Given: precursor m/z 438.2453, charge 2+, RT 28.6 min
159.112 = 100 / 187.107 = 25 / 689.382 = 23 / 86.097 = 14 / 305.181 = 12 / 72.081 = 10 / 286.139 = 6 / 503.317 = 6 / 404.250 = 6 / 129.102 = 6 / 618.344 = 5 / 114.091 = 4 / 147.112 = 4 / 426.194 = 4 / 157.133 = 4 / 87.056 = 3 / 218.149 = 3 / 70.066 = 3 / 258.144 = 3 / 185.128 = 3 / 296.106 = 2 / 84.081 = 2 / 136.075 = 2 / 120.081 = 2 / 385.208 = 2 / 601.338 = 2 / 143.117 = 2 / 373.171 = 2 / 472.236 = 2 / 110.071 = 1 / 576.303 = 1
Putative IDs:
* SVADVVSAK (99%)
Modifications: none
Precursor mass error: +0.1 ppm
Bonds covered: 7 of 8
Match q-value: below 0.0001
Peak labels:
ion	m/z
Imm-V	72.081
Imm-K-NH3	84.081
y1-H2O	129.102
y1	147.112
a2	159.112
b2	187.107
y2	218.149
b3	258.144
internal VAD	286.139
y3	305.181
b4	373.171
internal VADV	385.208
y4	404.250
b5	472.236
y5	503.317
y6	618.344
y7	689.382

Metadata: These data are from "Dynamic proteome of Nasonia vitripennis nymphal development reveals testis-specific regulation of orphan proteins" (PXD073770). The biological source of the sample is Nasonia vitripennis. The digestion used trypsin. The peptides were measured on Q Exactive HF.